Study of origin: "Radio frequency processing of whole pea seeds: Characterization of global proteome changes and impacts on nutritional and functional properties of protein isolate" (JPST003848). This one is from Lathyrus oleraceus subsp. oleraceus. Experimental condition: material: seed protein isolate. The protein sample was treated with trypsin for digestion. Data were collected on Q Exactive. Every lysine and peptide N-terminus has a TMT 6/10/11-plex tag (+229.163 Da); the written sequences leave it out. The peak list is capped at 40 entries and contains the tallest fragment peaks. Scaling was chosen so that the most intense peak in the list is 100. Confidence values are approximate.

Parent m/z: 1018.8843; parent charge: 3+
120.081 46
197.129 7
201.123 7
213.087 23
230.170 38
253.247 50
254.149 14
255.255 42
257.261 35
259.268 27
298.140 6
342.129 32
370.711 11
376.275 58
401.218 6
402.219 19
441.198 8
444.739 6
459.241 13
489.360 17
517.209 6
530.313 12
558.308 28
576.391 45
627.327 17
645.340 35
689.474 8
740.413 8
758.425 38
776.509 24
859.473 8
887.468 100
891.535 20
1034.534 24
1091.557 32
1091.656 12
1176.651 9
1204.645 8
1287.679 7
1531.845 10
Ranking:
#1 GN(deam)GVSLEFGLTAFPDEVSIDSLSIK	confident, 98%
PTMs: deamidation on N2 | Formula: C132[13C]8H222N28[15N]2O45 | Monoisotopic mass: 3053.6214 Da | Share of listed intensity explained: 77% | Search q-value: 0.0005 | Protein: Mitochondrial glycoprotein (KIW84_034391, A0A9D4XZC5) | Precursor neutral mass: 3053.631 Da
Interpreted peaks: imm F (120.081), SL internal (201.123), PD internal (213.087), intact tag (230.170), PDE internal (342.129), y1 (376.275), b2 (402.219), PDEV internal (441.198), b3 (459.241), y2 (489.360), a4 (530.313), b4 (558.308), y3 (576.391), b5-18 (627.327), b5 (645.340), y4 (689.474), b6-18 (740.413), b6 (758.425), y5 (776.509), a7 (859.473), b7 (887.468), y6 (891.535), b8 (1034.534), b9 (1091.557), y8 (1091.656), a10 (1176.651), b10 (1204.645), b11-18 (1287.679), y12 (1531.845)